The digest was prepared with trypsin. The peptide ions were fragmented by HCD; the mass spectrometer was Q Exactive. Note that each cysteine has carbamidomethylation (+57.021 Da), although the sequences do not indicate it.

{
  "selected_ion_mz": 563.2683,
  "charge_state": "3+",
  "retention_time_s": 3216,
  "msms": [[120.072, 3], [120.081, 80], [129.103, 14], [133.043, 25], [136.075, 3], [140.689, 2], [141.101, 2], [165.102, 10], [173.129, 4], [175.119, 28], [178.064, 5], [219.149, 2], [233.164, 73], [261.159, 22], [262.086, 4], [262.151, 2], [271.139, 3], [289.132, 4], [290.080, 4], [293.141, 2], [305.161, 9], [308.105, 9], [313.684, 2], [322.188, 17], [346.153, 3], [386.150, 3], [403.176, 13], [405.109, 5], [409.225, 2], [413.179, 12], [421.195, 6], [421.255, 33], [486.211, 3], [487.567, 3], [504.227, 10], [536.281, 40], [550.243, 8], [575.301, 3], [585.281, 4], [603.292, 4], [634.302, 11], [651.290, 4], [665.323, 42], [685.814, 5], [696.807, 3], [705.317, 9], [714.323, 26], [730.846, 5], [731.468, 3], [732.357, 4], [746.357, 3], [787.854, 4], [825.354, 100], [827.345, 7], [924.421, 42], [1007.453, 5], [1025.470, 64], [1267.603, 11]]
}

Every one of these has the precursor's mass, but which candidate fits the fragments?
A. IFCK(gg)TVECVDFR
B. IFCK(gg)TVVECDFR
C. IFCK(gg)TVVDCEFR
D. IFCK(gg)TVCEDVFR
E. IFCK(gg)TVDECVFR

D fits best.

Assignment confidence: 0.99
Fragment ions: 175.119 is y_1 | 322.188 is y_2 | 421.255 is y_3 | 536.281 is y_4 | 665.323 is y_5 | 825.354 is y_6 | 413.179 is y_6^2 | 924.421 is y_7 | 1025.470 is y_8 | 1267.603 is y_9 | 634.302 is y_9^2 | 714.323 is y_10^2 | 787.854 is y_11^2 | 261.159 is b_2 | 421.195 is b_3 | 305.161 is y_2-17 | 1007.453 is y_8-18 | 504.227 is y_8-18^2 | 705.317 is y_10-18^2 | 403.176 is b_3-18 | 746.357 is b_5-18 | 233.164 is a_2 | 262.086 is int. CE-28 | 290.080 is int. CE | 308.105 is int. FC | 405.109 is int. CED | 550.243 is int. FCK(gg) | 603.292 is int. CK(gg)TV | 651.290 is int. FCK(gg)T | 120.081 is imm(F) | 133.043 is imm(C(cam))